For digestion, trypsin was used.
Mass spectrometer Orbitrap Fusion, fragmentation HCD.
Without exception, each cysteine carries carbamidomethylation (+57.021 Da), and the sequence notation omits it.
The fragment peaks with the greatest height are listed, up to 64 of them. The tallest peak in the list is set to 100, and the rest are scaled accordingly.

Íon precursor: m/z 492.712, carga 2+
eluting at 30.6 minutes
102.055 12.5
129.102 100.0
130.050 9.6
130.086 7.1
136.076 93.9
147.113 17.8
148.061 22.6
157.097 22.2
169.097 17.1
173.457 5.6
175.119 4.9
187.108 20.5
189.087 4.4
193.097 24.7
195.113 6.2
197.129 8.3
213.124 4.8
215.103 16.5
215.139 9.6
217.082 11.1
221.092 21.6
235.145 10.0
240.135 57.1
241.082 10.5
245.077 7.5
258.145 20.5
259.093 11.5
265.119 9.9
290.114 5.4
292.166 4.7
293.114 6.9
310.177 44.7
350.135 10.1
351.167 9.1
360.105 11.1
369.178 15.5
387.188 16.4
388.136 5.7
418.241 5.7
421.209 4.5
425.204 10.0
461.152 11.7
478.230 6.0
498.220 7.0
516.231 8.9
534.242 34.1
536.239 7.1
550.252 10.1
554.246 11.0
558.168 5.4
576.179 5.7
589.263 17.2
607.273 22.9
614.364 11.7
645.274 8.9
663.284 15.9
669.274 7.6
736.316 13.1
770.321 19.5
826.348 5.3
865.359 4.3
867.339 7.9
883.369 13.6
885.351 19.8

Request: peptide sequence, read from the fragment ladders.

With a charge of 2+, the precursor at m/z 492.712 amounts to 983.409 Da as a neutral molecule.

y series | from C-terminus | start H2O + H+ (19.018):
y1 147.113: +128.095 = K
y2 310.177: +163.064 = Y
y3 425.204: +115.027 = D
y4 554.246: +129.042 = E
y5 669.274: +115.028 = D
y6 770.321: +101.047 = T
y7 885.351: +115.030 = D
Remaining mass between the last y ion and MH+: 99.07 = V

So the match is VDTDEDYK, and its mass works out to 983.408 Da.

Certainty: near certain, 99%
Identified fragments:
mz,ion
102.055,Imm-E
129.102,y1-H2O
130.086,y1-NH3
136.076,Imm-Y
147.113,y1
187.108,a2
215.103,b2
292.166,y2-H2O
310.177,y2
360.105,DED internal
425.204,y3
461.152,DTDE internal
536.239,y4-H2O
554.246,y4
669.274,y5
770.321,y6
867.339,y7-H2O
885.351,y7
Likely co-fragmented peptide: VGYEKEEE, charge 2, m/z 491.72; its peaks: y1 148.061, b2 157.097, y4 534.242, y5 663.284, y6 826.348, y7 883.369